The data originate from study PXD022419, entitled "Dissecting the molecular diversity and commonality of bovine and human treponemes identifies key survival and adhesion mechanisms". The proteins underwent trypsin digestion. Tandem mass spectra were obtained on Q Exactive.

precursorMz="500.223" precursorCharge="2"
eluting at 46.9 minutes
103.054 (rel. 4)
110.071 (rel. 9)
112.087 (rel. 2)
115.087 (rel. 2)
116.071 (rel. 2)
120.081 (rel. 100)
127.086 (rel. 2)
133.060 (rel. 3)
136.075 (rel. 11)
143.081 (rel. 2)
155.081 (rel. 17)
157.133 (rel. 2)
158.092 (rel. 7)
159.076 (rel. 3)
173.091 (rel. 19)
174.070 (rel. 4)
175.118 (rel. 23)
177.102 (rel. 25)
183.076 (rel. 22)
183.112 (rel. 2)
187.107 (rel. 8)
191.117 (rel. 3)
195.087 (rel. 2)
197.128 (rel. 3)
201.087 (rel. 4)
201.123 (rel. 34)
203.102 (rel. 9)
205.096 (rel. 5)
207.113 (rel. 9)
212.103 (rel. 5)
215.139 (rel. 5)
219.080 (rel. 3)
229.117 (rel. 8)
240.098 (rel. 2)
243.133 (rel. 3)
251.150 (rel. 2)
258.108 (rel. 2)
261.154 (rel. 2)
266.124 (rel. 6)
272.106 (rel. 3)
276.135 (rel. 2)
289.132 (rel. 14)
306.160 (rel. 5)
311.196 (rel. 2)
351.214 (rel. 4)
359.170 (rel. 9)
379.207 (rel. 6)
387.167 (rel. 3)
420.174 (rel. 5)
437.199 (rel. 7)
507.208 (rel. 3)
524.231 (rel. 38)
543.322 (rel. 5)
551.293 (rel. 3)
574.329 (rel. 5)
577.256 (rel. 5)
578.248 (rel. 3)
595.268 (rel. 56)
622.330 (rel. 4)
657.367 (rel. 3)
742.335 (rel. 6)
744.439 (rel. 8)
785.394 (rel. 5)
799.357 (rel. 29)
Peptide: EAGFASMMR
Match confidence: 99%
Also possible: n/a
Formula: C41H66N12O13S2 | Monoisotopic mass: 998.4314 Da | Share of listed intensity explained: 64% | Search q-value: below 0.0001 | Source protein: Treponemal membrane protein A (HMPREF9195_01440, A0AA87NPU8) | Observed mass: 998.431 Da | Order not shown by the fragments: E1-A2
Fragment matches:
| m/z | ion |
|---|---|
| 120.081 | imm F |
| 595.268 | y5 |
| 524.231 | y4 |
| 799.357 | y7 |
| 177.102 | int. GF-CO |
| 175.118 | y1 |
| 183.076 | b2-H2O |
| 173.091 | a2 |
| 289.132 | y2-NH3 |
| 437.199 | y3 |
| 158.092 | y1-NH3 |
| 742.335 | y6 |
| 577.256 | y5-H2O |
| 306.160 | y2 |
| 420.174 | y3-NH3 |
| 205.096 | int. GF |
| 201.087 | b2 |
| 219.080 | int. SM |
| 507.208 | y4-NH3 |
| 387.167 | b4-H2O |
| 159.076 | int. AS |
| 258.108 | b3 |
| 276.135 | int. AGF |
| 240.098 | b3-H2O |
| 112.087 | imm R-NH3 |